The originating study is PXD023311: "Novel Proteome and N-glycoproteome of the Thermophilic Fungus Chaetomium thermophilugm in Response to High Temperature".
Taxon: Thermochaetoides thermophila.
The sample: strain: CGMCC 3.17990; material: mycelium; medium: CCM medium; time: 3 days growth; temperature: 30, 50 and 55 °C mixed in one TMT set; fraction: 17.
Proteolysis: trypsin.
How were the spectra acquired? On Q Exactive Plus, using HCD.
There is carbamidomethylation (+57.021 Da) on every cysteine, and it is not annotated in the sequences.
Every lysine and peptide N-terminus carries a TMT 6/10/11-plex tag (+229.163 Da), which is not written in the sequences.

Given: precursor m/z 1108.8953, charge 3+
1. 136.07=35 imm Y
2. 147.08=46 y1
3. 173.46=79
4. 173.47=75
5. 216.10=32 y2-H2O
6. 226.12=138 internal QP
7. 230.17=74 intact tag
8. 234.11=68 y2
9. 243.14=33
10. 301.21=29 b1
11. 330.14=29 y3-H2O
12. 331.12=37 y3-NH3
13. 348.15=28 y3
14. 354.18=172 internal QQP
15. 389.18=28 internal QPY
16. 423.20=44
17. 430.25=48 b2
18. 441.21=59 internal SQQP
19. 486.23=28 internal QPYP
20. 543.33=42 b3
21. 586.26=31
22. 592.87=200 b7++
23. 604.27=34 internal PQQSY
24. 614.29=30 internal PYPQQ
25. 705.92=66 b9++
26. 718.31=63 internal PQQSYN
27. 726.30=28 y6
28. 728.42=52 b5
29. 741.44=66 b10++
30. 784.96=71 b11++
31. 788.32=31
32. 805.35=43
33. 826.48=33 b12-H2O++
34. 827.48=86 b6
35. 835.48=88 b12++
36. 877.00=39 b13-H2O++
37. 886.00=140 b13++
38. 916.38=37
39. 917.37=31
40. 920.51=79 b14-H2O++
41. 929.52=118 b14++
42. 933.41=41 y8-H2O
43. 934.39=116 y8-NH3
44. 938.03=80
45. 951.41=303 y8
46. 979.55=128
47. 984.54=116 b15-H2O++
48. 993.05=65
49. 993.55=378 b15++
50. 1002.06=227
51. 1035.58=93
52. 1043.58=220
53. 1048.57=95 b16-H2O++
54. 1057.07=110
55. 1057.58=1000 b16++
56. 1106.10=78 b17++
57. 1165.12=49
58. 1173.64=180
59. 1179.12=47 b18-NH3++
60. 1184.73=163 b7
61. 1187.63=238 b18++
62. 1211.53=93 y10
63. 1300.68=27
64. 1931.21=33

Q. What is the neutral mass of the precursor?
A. 3323.664 Da, obtained as 3 × (m/z − 1.00728).

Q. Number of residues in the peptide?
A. Its length is 26 residues.

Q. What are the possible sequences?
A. AELGQVKPEASTTSQQPYPQQSYNSQ 0.99

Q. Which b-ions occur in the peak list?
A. b1, b2, b3, b5, b6, b7, b9, b10, b11, b12, b13, b14, b15, b16, b17 and b18.

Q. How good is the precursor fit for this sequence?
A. A theoretical m/z of 1108.8965 puts the error at -1.0 ppm.

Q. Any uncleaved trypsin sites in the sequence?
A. The peptide contains none.